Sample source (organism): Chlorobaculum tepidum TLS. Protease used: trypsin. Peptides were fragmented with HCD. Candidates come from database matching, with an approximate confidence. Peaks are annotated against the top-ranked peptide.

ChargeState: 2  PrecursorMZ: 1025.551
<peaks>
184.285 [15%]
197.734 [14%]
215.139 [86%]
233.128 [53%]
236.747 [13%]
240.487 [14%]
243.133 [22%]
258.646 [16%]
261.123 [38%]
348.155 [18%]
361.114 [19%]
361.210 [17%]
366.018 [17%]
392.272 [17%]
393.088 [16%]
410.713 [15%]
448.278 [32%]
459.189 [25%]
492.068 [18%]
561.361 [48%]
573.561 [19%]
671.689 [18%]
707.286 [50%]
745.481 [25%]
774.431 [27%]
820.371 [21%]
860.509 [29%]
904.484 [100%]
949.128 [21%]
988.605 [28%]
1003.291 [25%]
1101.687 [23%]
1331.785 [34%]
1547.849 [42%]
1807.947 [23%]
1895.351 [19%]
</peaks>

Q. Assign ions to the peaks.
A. 215.139 a2 | 233.128 int. PY-CO | 243.133 b2 | 261.123 int. PY | 348.155 int. PYS | 448.278 y4 | 561.361 y5 | 707.286 int. PYSETE | 745.481 y7 | 774.431 y14++ | 820.371 b7 | 860.509 y8 | 904.484 y16++ | 988.605 y9 | 1101.687 y10 | 1331.785 y12 | 1547.849 y14

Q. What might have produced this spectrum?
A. EIPYSETEIKDAIISTIK (near certain, 99%)

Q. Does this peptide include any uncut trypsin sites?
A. Cleavage was missed after K10, for a total of 1.

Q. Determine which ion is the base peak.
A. At m/z 904.484: y16++, corresponding to the last 16 residues (PYSETEIKDAIISTIK), charge 2+.